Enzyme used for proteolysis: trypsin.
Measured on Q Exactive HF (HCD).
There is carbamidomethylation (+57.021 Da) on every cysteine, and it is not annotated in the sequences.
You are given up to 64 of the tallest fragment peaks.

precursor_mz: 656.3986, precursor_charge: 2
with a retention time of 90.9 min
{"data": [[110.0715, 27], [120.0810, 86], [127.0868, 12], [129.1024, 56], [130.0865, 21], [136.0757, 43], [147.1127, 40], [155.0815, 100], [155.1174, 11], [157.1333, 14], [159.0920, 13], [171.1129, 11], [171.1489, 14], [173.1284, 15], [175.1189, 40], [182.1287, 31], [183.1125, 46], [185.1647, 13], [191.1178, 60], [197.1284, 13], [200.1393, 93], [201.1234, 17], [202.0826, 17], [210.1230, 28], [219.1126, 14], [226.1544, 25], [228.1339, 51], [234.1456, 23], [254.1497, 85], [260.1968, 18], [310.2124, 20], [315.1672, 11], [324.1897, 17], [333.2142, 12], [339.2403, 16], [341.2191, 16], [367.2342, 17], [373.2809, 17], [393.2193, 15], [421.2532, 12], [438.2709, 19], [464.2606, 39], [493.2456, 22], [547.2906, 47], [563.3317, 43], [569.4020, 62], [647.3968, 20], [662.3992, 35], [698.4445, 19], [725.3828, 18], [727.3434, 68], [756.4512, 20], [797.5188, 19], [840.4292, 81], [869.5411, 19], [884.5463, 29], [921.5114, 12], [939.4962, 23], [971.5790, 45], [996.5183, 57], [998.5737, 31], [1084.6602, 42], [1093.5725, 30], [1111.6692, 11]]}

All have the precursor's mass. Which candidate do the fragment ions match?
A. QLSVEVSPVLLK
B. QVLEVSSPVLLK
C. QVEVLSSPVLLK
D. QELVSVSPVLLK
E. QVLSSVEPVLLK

Candidate E: QVLSSVEPVLLK. In terms of matched b and y ions, the counts are 6 for A, 9 for B, 7 for C, 5 for D and 11 for E.

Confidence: almost certain
Matched peaks:
- 129.1024: y(1)-H2O
- 130.0865: y(1)-NH3
- 147.1127: y(1)
- 200.1393: a(2)
- 210.1230: b(2)-H2O
- 228.1339: b(2)
- 260.1968: y(2)
- 310.2124: int(PVL)
- 324.1897: b(3)-NH3
- 341.2191: b(3)
- 373.2809: y(3)
- 569.4020: y(5)
- 647.3968: parent-H2O 2+
- 698.4445: y(6)
- 725.3828: b(7)-H2O
- 797.5188: y(7)
- 884.5463: y(8)
- 921.5114: b(9)-H2O
- 971.5790: y(9)
- 1084.6602: y(10)